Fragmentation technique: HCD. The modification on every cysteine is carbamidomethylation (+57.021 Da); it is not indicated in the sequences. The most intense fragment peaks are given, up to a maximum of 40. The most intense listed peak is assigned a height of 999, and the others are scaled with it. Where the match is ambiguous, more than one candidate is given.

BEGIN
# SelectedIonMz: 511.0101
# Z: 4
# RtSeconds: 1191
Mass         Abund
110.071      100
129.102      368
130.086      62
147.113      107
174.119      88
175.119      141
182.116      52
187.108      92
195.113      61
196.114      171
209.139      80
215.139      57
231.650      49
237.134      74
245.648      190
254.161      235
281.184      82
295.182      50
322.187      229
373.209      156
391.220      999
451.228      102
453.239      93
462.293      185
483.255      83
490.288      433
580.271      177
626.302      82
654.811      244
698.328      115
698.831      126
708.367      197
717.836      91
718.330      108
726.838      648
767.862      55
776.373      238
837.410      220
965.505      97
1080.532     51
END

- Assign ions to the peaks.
  Imm-H at 110.071, y1 at 175.119, b3-H2O 2+ at 187.108, b3 2+ at 196.114, b2-NH3 at 237.134, b4 2+ at 245.648, b2 at 254.161, b5 2+ at 295.182, y2 at 322.187, b3-H2O at 373.209, b3 at 391.220, y3 at 451.228, a4 at 462.293, y7 2+ at 483.255, b4 at 490.288, y4 at 580.271, y10 2+ at 626.302, y11 2+ at 654.811, y12 2+ at 698.328, y12 2+ isotope at 698.831, y5 at 708.367, y13-H2O 2+ at 717.836, y13-NH3 2+ at 718.330, y13 2+ at 726.838, y14-NH3 2+ at 767.862, y14 2+ at 776.373, y6 at 837.410, y7 at 965.505, y8 at 1080.532

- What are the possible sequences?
  RPHVVGSGGNDKEKEEFR - high

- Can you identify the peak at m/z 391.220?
  The m/z 391.220 peak is b3, meaning the first 3 residues (RPH), charge 1+.

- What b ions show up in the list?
  b2, b3, b4 and b5.

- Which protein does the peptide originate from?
  Serine/threonine-protein kinase MARK2 (MARK2, Q7KZI7), residues 669 to 686.